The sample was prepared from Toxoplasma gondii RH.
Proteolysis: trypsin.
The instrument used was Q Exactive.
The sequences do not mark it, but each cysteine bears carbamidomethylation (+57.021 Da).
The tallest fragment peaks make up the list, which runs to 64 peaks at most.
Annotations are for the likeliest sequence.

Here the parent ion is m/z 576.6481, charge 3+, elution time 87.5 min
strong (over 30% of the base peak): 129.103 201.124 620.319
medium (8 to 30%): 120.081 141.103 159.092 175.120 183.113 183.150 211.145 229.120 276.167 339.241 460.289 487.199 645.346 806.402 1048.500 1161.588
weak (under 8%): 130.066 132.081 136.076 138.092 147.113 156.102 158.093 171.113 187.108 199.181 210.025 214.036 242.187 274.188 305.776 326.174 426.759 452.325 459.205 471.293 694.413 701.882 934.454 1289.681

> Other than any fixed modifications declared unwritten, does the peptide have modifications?
No.

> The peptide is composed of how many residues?
The peptide is 14 residues long.

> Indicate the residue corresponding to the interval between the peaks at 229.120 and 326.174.
The residue mass of proline (P) is 97.053, which matches the gap of 97.054.

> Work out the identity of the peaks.
175.120 (y1), 274.188 (y2), 460.289 (y4), 620.319 (y5), 806.402 (y6), 934.454 (y7), 1048.500 (y8), 1161.588 (y9), 1289.681 (y10), 645.346 (y10(2+)), 701.882 (y11(2+)), 229.120 (b2), 326.174 (b3), 158.093 (y1-17), 201.124 (a2), 183.150 (int LP-28), 187.108 (int SV), 211.145 (int LP), 242.187 (int LK), 339.241 (int PLK), 452.325 (int LPLK), 159.092 (W immonium)

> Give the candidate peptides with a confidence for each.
{"DLPLKLNQWCSVVR": "99%"}